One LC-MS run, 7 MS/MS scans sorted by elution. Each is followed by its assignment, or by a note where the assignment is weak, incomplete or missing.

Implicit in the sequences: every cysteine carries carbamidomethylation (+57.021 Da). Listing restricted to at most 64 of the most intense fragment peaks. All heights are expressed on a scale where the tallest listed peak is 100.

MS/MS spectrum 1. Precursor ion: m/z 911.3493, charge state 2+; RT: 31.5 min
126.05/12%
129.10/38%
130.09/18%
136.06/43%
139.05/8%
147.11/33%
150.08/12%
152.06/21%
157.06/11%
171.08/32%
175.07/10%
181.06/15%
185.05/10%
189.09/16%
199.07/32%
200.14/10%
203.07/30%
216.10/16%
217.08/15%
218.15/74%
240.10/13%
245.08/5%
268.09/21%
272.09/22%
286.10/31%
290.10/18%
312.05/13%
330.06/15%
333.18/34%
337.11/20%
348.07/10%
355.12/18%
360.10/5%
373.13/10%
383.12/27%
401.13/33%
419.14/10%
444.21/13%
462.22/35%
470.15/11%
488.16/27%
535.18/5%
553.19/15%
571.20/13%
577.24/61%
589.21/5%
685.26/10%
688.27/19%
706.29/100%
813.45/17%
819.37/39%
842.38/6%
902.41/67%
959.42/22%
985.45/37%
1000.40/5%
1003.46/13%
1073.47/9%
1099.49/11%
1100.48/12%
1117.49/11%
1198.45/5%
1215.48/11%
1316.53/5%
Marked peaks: 147.11 [y1], 218.15 [y2], 333.18 [y3], 462.22 [y4], 577.24 [y5], 706.29 [y6], 819.37 [y7], 1215.48 [y10], 1316.53 [y11], 217.08 [b2], 419.14 [b4], 129.10 [y1-H2O], 130.09 [y1-NH3], 200.14 [y2-H2O], 444.21 [y4-H2O], 688.27 [y6-H2O], 902.41 [y8-H3PO4], 1003.46 [y9-H3PO4], 1117.49 [y10-H3PO4], 1198.45 [y10-NH3], 199.07 [b2-H2O], 286.10 [b3-H2O], 401.13 [b4-H2O], 488.16 [b5-H2O], 589.21 [b6-H2O], 189.09 [a2], 157.06 [SS-H2O internal], 175.07 [SS internal], 185.05 [SD-H2O internal], 203.07 [SD internal], 216.10 [TN internal], 245.08 [ED internal], 272.09 [SSD-H2O internal], 290.10 [SSD internal], 360.10 [DED internal]
Putative IDs:
1. ESSDSTNTT(+79.97)IEDEDAK (60%)
2. ESSDSTNT(+79.97)TIEDEDAK (35%)

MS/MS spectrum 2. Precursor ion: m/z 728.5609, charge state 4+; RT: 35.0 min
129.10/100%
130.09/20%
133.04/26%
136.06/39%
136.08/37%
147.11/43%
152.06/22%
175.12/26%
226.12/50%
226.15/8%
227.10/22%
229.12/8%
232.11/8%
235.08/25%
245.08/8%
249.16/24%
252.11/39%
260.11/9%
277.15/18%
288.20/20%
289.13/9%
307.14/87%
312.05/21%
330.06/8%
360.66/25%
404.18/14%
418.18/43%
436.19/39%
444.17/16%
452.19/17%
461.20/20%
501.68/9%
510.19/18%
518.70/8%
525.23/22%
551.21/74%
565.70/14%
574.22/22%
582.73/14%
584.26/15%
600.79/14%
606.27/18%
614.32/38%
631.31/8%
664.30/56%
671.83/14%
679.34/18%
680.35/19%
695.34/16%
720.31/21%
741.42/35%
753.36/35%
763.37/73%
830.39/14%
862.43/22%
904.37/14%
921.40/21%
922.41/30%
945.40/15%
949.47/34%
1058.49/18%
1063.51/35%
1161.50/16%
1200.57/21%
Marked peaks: 147.11 [y1], 307.14 [y2], 436.19 [y3], 551.21 [y4], 664.30 [y5], 763.37 [y6], 862.43 [y7], 949.47 [y8], 1063.51 [y9], 1200.57 [y10], 600.79 [y10²⁺], 671.83 [y12²⁺], 753.36 [y13²⁺], 252.11 [b2], 510.19 [b8²⁺], 574.22 [b9²⁺], 129.10 [y1-H2O], 130.09 [y1-NH3], 289.13 [y2-H2O], 418.18 [y3-H2O], 235.08 [b2-NH3], 606.27 [b5-H3PO4], 720.31 [b6-H3PO4], 360.66 [b6-H3PO4²⁺], 404.18 [b7-H3PO4²⁺], 444.17 [b7-H2O²⁺], 921.40 [b8-H3PO4], 461.20 [b8-H3PO4²⁺], 501.68 [b8-NH3²⁺], 525.23 [b9-H3PO4²⁺], 565.70 [b9-NH3²⁺], 229.12 [ID internal], 232.11 [CV-CO internal], 245.08 [DE internal], 260.11 [CV internal], 133.04 [Imm-C(cam)], 136.08 [Imm-Y]
Putative IDs:
1. NHRES(+79.97)NSNQCVYAAHNSVVIDECK (95%)
Modified residues: phosphorylation on S5
Precursor mass error: -1.0 ppm

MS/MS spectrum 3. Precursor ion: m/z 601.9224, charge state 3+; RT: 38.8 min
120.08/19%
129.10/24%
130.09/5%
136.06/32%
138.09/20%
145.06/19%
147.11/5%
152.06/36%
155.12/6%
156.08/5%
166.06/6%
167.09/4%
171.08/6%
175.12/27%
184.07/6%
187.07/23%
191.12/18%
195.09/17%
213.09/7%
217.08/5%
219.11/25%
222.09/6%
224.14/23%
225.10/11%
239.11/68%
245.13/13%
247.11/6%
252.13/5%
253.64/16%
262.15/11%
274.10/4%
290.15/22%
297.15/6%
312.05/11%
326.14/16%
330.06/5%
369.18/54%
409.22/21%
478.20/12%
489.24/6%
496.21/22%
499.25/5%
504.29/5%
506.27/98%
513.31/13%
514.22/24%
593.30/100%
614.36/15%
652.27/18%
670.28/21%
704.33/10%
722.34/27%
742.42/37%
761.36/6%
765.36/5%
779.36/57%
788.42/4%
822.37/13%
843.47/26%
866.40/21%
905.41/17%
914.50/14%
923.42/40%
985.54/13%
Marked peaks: 175.12 [y1], 262.15 [y2], 409.22 [y3], 506.27 [y4], 253.64 [y4²⁺], 593.30 [y5], 297.15 [y5²⁺], 722.34 [y6], 779.36 [y7], 866.40 [y8], 923.42 [y9], 239.11 [b2], 326.14 [b3], 514.22 [b5], 245.13 [y2-NH3], 489.24 [y4-NH3], 704.33 [y6-H2O], 761.36 [y7-H2O], 905.41 [y9-H2O], 496.21 [b5-H2O], 670.28 [b7-H3PO4], 145.06 [GS internal], 187.07 [GE internal], 217.08 [ES internal], 225.10 [HS internal], 274.10 [SGE internal], 120.08 [Imm-F]
Putative IDs:
1. THSTSS(+79.97)SIGSGESPFSR (55%)
2. THSTSSS(+79.97)IGSGESPFSR (35%)

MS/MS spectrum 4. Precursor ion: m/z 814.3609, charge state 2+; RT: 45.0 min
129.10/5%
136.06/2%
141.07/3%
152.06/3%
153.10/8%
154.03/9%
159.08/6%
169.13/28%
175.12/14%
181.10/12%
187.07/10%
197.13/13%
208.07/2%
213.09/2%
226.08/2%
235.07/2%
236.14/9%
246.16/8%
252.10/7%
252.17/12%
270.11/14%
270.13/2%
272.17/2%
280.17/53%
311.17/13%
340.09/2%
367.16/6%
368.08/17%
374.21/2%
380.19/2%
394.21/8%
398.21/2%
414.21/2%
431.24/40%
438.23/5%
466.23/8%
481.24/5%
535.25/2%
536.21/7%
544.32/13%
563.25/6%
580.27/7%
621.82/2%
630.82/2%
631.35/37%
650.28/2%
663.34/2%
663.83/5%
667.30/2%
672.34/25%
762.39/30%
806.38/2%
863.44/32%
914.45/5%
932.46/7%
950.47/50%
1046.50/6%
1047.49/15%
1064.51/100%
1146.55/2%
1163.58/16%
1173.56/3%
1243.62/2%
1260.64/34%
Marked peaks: 175.12 [y1], 246.16 [y2], 374.21 [y3], 431.24 [y4], 544.32 [y5], 631.35 [y6], 762.39 [y7], 863.44 [y8], 950.47 [y9], 1064.51 [y10], 1163.58 [y11], 1260.64 [y12], 630.82 [y12²⁺], 187.07 [b2], 368.08 [b3], 414.21 [y4-NH3], 932.46 [y9-H2O], 1046.50 [y10-H2O], 1047.49 [y10-NH3], 1146.55 [y11-NH3], 1243.62 [y12-NH3], 621.82 [y12-H2O²⁺], 672.34 [y13-H3PO4²⁺], 270.11 [b3-H3PO4], 367.16 [b4-H3PO4], 466.23 [b5-H3PO4], 580.27 [b6-H3PO4], 667.30 [b7-H3PO4], 159.08 [a2], 340.09 [a3], 169.13 [PV-CO internal], 197.13 [PV internal], 311.17 [PVN internal]
Putative IDs:
1. GET(+79.97)PVNSTMSIGQAR (99%)
Modified residues: phosphorylation on T3
Precursor mass error: -0.0 ppm

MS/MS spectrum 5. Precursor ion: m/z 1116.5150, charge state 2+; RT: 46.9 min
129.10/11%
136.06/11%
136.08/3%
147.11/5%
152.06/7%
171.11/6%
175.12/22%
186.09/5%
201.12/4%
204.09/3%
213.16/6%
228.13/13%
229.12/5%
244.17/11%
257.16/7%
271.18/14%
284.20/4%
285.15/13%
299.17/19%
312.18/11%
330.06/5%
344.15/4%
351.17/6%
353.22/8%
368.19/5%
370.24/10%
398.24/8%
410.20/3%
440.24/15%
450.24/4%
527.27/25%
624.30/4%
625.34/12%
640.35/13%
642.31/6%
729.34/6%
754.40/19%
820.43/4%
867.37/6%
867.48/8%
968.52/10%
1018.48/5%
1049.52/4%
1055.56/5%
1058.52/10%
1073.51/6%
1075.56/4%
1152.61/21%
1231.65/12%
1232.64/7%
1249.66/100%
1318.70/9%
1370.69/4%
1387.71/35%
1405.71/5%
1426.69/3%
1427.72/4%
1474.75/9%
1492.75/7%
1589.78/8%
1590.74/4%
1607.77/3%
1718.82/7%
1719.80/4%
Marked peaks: 175.12 [y1], 312.18 [y2], 440.24 [y4], 527.27 [y5], 640.35 [y6], 754.40 [y7], 867.48 [y8], 968.52 [y9], 1055.56 [y10], 1152.61 [y11], 1249.66 [y12], 625.34 [y12²⁺], 171.11 [b2], 228.13 [b3], 299.17 [b4], 398.24 [b5], 642.31 [b7], 729.34 [b8], 1231.65 [y12-H2O], 1232.64 [y12-NH3], 1318.70 [y13-H3PO4], 1405.71 [y14-H3PO4], 1492.75 [y15-H3PO4], 624.30 [b7-H2O], 1607.77 [b17-H3PO4], 271.18 [a4], 370.24 [a5], 186.09 [GGA internal], 201.12 [LS internal], 229.12 [VE internal], 285.15 [GGAV internal], 344.15 [VED internal]
Putative IDs:
1. LGGAVEDSSS(+79.97)PPSTLNLSGAHR (98%)
Modified residues: phosphorylation on S10
Precursor mass error: -2.9 ppm

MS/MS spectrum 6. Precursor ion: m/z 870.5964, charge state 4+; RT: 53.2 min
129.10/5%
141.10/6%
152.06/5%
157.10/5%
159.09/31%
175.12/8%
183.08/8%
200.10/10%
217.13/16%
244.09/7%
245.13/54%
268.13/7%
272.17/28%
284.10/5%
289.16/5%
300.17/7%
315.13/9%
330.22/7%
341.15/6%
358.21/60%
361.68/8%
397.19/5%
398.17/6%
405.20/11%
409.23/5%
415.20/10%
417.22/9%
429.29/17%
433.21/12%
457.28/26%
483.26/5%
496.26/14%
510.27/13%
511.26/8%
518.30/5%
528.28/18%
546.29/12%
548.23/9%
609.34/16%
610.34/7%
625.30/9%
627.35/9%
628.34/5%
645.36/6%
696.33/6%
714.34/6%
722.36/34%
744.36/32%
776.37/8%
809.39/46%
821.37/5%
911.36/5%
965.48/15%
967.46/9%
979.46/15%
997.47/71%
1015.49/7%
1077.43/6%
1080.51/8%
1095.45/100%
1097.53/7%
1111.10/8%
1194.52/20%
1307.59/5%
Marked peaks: 175.12 [y1], 272.17 [y2], 409.23 [y3], 496.26 [y4], 625.30 [y5], 722.36 [y6], 361.68 [y6²⁺], 809.39 [y7], 405.20 [y7²⁺], 965.48 [y9], 1080.51 [y10], 200.10 [b2], 315.13 [b3], 714.34 [b8], 183.08 [b2-NH3], 696.33 [b8-H2O], 159.09 [Imm-W]
Putative IDs:
1. AQDATAGVLWNEEDT(+79.97)DEDEDDDGVSPESHPR (70%)
2. AQDAT(+79.97)AGVLWNEEDTDEDEDDDGVSPESHPR (20%)

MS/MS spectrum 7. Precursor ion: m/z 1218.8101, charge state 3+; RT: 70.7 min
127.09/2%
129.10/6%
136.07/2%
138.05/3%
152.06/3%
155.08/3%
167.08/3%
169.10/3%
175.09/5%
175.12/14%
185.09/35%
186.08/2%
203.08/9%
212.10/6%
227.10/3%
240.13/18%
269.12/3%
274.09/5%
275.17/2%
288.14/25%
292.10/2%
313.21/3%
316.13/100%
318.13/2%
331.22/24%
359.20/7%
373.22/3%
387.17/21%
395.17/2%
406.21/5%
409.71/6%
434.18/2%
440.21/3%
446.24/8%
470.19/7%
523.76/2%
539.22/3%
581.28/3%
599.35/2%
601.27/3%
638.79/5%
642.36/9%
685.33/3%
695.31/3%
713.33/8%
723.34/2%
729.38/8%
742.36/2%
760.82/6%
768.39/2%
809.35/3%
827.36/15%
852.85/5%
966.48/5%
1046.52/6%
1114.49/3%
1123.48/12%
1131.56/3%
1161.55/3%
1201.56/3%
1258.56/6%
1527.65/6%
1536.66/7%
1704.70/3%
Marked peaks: 175.12 [y1], 331.22 [y2], 409.71 [y7²⁺], 1046.52 [y9], 523.76 [y9²⁺], 1161.55 [y10], 581.28 [y10²⁺], 638.79 [y11²⁺], 760.82 [y13²⁺], 185.09 [b2], 316.13 [b3], 387.17 [b4], 313.21 [y2-H2O], 1258.56 [y11-H2O], 1704.70 [y15-H3PO4], 852.85 [y15-H3PO4²⁺], 167.08 [b2-H2O], 288.14 [a3], 127.09 [PG-CO internal], 155.08 [PG internal], 169.10 [AP internal], 175.09 [AM-CO internal], 203.08 [AM internal], 212.10 [NP internal], 269.12 [PGGG internal]
Putative IDs:
1. (+42.01)-AAMAPGGGGS(+79.97)GSGVNPFLSDS(+79.97)DEDDDEVAATEDRR (35%)
2. (+42.01)-AAMAPGGGGSGS(+79.97)GVNPFLSDS(+79.97)DEDDDEVAATEDRR (30%)
3. (+42.01)-AAMAPGGGGSGSGVNPFLS(+79.97)DS(+79.97)DEDDDEVAATEDRR (20%)

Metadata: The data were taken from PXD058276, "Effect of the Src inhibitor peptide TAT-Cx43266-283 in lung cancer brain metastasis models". This sample is of Mus musculus origin. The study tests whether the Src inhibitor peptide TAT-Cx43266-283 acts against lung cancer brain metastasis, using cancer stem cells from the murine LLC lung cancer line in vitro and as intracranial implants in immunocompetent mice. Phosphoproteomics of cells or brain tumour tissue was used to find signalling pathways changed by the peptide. Recorded for this sample: extract: phosphopeptides (titanium dioxide enrichment). enzyme=trypsin. Note that the instrument was Q Exactive.